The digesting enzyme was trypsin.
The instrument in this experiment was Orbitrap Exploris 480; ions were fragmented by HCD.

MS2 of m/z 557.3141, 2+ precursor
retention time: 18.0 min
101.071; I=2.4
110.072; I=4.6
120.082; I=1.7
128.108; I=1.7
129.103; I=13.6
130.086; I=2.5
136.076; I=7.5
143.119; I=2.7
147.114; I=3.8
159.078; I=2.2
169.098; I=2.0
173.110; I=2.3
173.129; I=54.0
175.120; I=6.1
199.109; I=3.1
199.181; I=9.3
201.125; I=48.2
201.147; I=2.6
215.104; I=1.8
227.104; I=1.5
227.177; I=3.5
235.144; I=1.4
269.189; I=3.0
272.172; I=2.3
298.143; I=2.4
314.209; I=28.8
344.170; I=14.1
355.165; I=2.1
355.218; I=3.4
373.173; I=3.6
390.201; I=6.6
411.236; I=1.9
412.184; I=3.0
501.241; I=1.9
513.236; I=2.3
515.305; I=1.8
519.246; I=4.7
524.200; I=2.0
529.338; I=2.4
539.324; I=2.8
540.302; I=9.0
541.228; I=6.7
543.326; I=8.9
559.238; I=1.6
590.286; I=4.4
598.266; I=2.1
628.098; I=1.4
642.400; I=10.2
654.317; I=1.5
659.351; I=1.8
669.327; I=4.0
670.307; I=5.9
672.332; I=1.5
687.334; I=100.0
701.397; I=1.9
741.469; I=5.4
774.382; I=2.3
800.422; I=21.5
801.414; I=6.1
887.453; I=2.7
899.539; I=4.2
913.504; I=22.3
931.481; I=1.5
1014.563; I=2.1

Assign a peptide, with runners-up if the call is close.
- TVIIPAENEK | very high, 99%

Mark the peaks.
687.334	y6
173.129	a2
201.125	b2
314.209	b3
913.504	y8
800.422	y7
344.170	y6++
129.103	y1-H2O
199.181	internal II-CO
541.228	internal PAENE
390.201	y3
670.307	y6-NH3
519.246	y4
590.286	y5
669.327	y6-H2O
147.114	y1
373.173	y3-NH3
227.177	internal II
412.184	internal PAEN
130.086	y1-NH3
298.143	internal PAE
169.098	internal PA

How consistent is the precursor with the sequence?
+5.3 ppm, based on a calculated m/z of 557.3111.